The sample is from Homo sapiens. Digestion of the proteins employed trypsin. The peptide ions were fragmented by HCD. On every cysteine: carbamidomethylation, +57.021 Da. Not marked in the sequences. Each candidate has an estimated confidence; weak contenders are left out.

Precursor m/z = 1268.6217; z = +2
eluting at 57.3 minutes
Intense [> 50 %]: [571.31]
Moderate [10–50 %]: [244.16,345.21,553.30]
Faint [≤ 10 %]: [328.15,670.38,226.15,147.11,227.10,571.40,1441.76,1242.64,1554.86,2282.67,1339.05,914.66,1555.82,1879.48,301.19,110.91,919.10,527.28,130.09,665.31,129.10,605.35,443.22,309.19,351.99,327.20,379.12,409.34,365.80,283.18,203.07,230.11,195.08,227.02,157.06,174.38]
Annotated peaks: 129.10 [y1-H2O+], 130.09 [y1-NH3+], 147.11 [y1+], 203.07 [b2+], 226.15 [y2-H2O+], 227.10 [internal-PE], 230.11 [internal-QT], 244.16 [y2+], 327.20 [y3-H2O+], 328.15 [internal-PET], 345.21 [y3+], 443.22 [internal-VTQN], 553.30 [y5-H2O+], 571.31 [y5+], 670.38 [y6+], 1441.76 [y13+], 1554.86 [y14+]
Interpretation: DSSSMMQTLLTVTQNVEVPETPK with an M+1 precursor
Confidence: 90%
Runners-up: none
Chemical formula: C106H179N27O40S2
Theoretical neutral mass: 2534.2244 Da
Cleavages seen: 8 of 22
Organism: Homo sapiens
Stretches of unproven order: D1-S2, S3-L9, T11-E17, P19-E20